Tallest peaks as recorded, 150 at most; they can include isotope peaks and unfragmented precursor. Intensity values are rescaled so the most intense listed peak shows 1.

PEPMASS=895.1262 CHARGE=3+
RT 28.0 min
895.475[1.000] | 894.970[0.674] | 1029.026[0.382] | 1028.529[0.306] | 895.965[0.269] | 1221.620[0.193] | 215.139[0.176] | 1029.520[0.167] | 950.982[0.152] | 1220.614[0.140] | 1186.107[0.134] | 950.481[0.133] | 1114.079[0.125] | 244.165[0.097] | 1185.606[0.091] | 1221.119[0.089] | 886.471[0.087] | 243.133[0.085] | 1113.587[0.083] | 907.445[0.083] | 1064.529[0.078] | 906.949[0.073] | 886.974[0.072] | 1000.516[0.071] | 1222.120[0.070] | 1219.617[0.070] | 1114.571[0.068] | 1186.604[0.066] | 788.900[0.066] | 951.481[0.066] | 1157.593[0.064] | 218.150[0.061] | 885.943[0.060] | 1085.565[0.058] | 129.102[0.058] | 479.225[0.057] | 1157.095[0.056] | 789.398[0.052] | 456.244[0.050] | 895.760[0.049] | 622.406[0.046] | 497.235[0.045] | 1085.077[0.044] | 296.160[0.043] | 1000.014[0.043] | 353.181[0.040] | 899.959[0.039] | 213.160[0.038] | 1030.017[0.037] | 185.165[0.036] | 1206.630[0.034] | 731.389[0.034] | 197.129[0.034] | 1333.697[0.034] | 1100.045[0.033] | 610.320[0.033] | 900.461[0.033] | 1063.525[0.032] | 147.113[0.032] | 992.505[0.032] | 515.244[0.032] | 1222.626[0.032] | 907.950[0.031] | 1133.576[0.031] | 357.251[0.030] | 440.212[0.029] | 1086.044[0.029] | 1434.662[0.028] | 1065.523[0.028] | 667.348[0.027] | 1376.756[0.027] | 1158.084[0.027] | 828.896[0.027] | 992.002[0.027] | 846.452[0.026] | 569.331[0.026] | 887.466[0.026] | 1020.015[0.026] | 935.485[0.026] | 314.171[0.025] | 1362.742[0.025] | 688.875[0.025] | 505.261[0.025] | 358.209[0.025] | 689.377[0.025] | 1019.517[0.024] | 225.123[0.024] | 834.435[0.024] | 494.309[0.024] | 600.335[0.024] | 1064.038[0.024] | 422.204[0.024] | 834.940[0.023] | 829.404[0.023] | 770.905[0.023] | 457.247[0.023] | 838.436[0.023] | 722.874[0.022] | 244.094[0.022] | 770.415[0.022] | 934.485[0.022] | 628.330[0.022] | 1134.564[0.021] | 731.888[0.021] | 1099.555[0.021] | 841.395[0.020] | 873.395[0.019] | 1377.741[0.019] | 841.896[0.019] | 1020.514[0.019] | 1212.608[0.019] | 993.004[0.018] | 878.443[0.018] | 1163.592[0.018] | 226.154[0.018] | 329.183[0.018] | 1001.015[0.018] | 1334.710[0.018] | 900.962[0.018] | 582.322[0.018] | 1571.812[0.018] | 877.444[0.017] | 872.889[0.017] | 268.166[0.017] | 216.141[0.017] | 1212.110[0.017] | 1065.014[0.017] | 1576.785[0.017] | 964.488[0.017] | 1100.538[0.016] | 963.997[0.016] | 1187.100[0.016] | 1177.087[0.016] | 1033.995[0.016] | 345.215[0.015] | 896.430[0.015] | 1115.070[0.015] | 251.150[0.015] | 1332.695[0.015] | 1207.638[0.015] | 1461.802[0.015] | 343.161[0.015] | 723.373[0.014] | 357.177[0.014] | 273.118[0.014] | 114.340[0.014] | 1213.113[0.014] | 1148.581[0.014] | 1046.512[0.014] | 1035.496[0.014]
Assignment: ELAGSGIGVTMQYPEARWDKHLPK
How sure: almost certain, 99%
PTMs: none
Calculated mass: 2682.3588 Da
Intensity explained: 47%
Cleavages seen: 17 of 23
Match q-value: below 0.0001
Protein match: NADH-quinone oxidoreductase subunit I (nuoI, B2ULY5)
Peaks accounted for:
ion	m/z
y1-H2O	129.102
y1	147.113
a2	215.139
a2 isotope	216.141
b2-H2O	225.123
y2-H2O	226.154
b2	243.133
y2	244.165
internal-HL	251.150
internal-AGSG	273.118
b3-H2O	296.160
b3	314.171
internal-LAGS	329.183
b4-H2O	353.181
y3	357.251
b5-H2O	440.212
y4	494.309
b6-H2O	497.235
b6	515.244
a7	600.335
b7-H2O	610.320
y5	622.406
b7	628.330
b8-H2O	667.348
y11^2+	688.875
y11^2+ isotope	689.377
y12^2+	770.415
y13^2+	834.435
y13^2+ isotope	834.940
y14^2+	899.959
y14^2+ isotope	900.461
y14^2+ 2nd isotope	900.962
y15^2+	950.481
y15^2+ isotope	950.982
y15^2+ 2nd isotope	951.481
y16^2+	1000.014
y16^2+ isotope	1000.516
y16^2+ 2nd isotope	1001.015
y17-H2O^2+	1019.517
y17-H2O^2+ isotope	1020.015
y17-H2O^2+ 2nd isotope	1020.514
y17^2+	1028.529
y17^2+ isotope	1029.026
y17^2+ 2nd isotope	1029.520
y17^2+ 3rd isotope	1030.017
y18^2+	1085.077
y19^2+	1113.587
y19^2+ isotope	1114.079
y20-NH3^2+	1148.581
y20^2+	1157.095
y20^2+ isotope	1157.593
y21^2+	1185.606
y21^2+ isotope	1186.107
y21^2+ 2nd isotope	1186.604
y21^2+ 3rd isotope	1187.100
b22-NH3^2+	1212.110
b22-NH3^2+ isotope	1212.608
b22-NH3^2+ 2nd isotope	1213.113
b22^2+	1220.614
b22^2+ isotope	1221.119
b22^2+ 2nd isotope	1221.620
b22^2+ 3rd isotope	1222.120
y11	1376.756

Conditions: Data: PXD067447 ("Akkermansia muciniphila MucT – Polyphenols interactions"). Sample organism: Akkermansia muciniphila ATCC BAA-835. Conditions of this sample: strain: MucT (ATCC BAA-835); material: cells; medium: basal medium; treatment: vehicle control; time: 21 h. Digest: trypsin. These are HCD spectra acquired on Orbitrap Exploris 480.